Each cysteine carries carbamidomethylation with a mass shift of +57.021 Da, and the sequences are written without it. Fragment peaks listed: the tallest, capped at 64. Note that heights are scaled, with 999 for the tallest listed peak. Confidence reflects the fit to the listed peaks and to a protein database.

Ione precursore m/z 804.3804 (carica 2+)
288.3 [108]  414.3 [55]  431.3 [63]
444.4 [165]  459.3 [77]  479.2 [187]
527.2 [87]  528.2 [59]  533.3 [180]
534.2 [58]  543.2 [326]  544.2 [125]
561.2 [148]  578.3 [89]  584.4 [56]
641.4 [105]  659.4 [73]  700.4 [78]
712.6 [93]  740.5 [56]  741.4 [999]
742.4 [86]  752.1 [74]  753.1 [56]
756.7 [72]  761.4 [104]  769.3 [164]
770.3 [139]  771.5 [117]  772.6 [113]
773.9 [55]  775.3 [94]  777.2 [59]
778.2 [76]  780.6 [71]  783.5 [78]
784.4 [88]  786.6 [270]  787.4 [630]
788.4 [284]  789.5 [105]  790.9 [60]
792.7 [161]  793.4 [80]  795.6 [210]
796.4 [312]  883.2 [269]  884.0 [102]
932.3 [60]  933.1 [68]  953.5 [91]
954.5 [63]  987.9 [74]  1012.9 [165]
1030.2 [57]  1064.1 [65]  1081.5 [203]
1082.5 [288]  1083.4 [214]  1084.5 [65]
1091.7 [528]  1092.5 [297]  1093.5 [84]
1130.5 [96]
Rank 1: IANEVGADM[Oxidation]IVCGSR
Confidence: 0.90
Not ruled out: none
Mods: oxidation on M9
Calculated mass: 1606.7443 Da
Precursor error: +1.2 ppm
Bonds covered: 6 of 14
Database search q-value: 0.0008
Observed mass: 1606.746 Da
Fragment matches: 479.2 y4, 527.2 b5, 561.2 y5-NH3, 578.3 y5, 584.4 b6, 712.6 y13(2+), 795.6 precursor-H2O(2+), 953.5 y8, 954.5 y8 iso1, 1081.5 y10

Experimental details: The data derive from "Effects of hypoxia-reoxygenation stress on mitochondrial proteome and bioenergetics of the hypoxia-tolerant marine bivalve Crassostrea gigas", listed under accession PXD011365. Sample source (organism): Magallana gigas. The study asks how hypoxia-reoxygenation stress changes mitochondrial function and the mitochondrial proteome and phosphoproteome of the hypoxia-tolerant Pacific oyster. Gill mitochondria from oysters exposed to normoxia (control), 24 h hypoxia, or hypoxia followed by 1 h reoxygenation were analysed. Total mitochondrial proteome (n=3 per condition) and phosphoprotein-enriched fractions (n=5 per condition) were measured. Enzyme used for proteolysis: trypsin. The fragment scans are low resolution (about ±0.5 m/z).